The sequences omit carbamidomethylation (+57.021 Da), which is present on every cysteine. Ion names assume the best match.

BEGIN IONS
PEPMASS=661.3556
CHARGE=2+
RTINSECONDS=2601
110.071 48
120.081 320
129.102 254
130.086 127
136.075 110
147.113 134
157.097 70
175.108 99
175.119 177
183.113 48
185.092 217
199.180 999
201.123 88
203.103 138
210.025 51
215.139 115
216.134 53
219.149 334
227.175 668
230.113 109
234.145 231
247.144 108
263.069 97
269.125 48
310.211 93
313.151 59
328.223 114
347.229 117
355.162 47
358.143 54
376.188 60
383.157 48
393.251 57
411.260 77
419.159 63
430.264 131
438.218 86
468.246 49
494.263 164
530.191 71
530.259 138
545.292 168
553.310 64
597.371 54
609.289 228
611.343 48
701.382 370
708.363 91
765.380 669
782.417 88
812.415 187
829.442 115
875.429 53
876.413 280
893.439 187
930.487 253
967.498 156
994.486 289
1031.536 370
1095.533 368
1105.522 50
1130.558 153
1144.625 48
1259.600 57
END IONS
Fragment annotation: {"y1": 147.113, "y2": 234.145, "y3": 347.229, "y4": 494.263, "y5": 609.289, "y6": 708.363, "y7": 765.380, "y8": 893.439, "y9": 994.486, "y10": 1095.533, "b2": 227.175, "b3": 328.223, "y1-H2O": 129.102, "y1-NH3": 130.086, "y2-H2O": 216.134, "y4-CH4SO": 430.264, "y5-CH4SO": 545.292, "y7-CH4SO": 701.382, "y8-CH4SO": 829.442, "y8-H2O": 875.429, "y8-NH3": 876.413, "y8-H2O²⁺": 438.218, "y9-CH4SO": 930.487, "y10-CH4SO": 1031.536, "y11-CH4SO": 1144.625, "b3-H2O": 310.211, "b4-H2O": 411.260, "a2": 199.180, "int GV": 157.097, "int TT-CO": 175.108, "int IS-H2O": 183.113, "int TT-H2O": 185.092, "int IS": 201.123, "int TT": 203.103, "int LT": 215.139, "int TQ": 230.113, "int DM[+15.9949]": 263.069, "int GVDM[+15.9949]": 419.159}
Rank 1: LLTTQGVDM[+15.9949]ISK
Match probability: 0.99
Formula: C56H100N14O20S; Share of listed intensity explained: 75%; Bond coverage: 10 of 11; From protein: Cytoplasmic dynein 1 heavy chain 1 (DYNC1H1, Q14204); Organism: Homo sapiens

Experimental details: Sample: Homo sapiens. Recorded for this sample: clinical group: histologically normal; time: adult; material: frontal cortex; extract: basic reversed-phase peptide fractionation; method: basic reversed-phase fractionation, LTQ Orbitrap Elite; fraction: 03. MS2 fragmentation method: HCD.